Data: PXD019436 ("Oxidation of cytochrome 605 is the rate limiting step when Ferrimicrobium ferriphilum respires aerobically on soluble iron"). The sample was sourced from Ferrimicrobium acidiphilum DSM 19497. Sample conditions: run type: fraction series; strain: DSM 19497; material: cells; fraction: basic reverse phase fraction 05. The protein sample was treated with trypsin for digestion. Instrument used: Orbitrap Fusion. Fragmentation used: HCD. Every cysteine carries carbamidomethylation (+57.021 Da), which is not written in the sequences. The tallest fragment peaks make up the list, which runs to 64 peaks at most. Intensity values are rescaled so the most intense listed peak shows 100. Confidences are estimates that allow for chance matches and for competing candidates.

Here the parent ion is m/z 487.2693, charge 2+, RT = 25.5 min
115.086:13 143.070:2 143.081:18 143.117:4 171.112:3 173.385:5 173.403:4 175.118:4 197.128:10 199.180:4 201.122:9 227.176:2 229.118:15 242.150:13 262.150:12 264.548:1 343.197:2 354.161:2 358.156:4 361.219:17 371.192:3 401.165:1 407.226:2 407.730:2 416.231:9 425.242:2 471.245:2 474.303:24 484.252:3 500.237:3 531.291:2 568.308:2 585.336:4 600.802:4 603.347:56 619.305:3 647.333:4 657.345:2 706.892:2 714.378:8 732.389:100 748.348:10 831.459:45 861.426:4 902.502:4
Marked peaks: {"y1 +R": 175.118, "y2 +S": 262.150, "y3 +V": 361.219, "y4 +L": 474.303, "y5 +E": 603.347, "y6 +E": 732.389, "y7 +V": 831.459, "y7 2+": 416.231, "y8 +A": 902.502, "b2 +AA": 143.081, "b3 +V": 242.150, "b4 +E": 371.192, "b5 +E": 500.237, "y5-H2O": 585.336, "y6-H2O": 714.378, "y7-H2O 2+": 407.226, "a2": 115.086, "a4": 343.197, "int. AV-CO": 143.117, "int. AV": 171.112, "int. VE-CO": 201.122, "int. VE": 229.118, "int. VEEL": 471.245}
Assignment: AAVEELVSR
Chance of being right: 99%
Modified residues: none
Error: +0.0 ppm
Share of listed intensity explained: 83%
Species: Ferrimicrobium acidiphilum
Precursor neutral mass: 972.524 Da
Order taken from the database: none